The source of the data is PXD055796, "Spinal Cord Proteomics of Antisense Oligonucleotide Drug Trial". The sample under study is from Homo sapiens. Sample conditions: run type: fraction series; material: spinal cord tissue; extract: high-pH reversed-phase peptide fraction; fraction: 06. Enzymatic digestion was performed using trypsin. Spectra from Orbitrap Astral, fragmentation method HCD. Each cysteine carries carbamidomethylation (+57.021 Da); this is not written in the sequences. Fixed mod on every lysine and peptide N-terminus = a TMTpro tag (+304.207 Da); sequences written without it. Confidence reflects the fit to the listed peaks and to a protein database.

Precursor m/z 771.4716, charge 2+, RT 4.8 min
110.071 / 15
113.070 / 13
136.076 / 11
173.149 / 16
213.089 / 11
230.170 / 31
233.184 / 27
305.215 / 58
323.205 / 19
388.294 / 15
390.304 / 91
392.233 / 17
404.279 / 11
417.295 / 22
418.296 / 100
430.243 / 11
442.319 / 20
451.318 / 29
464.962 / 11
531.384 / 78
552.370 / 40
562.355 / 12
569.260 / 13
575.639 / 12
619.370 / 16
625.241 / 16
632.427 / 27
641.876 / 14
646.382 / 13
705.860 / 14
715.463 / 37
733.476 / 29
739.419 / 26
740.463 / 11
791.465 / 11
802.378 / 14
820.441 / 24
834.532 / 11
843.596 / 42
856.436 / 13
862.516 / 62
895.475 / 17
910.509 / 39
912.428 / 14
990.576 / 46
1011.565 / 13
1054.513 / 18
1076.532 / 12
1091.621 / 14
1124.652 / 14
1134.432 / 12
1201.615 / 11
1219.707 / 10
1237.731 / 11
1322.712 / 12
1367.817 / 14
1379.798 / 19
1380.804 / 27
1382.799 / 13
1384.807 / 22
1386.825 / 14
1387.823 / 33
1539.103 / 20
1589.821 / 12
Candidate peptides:
* ILTTEQTK	0.99
Modified residues: only the fixed ones; Calculated monoisotopic mass: 1540.9322 Da; Error: -2.3 ppm; Intensity explained: 46%; Bonds covered: 7 of 7; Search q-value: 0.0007; Taxon: Homo sapiens; Observed mass: 1540.929 Da
Fragment assignments: {"y1": 451.318, "y2": 552.370, "y5": 910.509, "y6": 1011.565, "y7": 1124.652, "b1": 418.296, "b2": 531.384, "b3": 632.427, "b4": 733.476, "b5": 862.516, "b6": 990.576, "b7": 1091.621, "y4-H2O": 791.465, "b4-H2O": 715.463, "a1": 390.304, "intact tag": 305.215}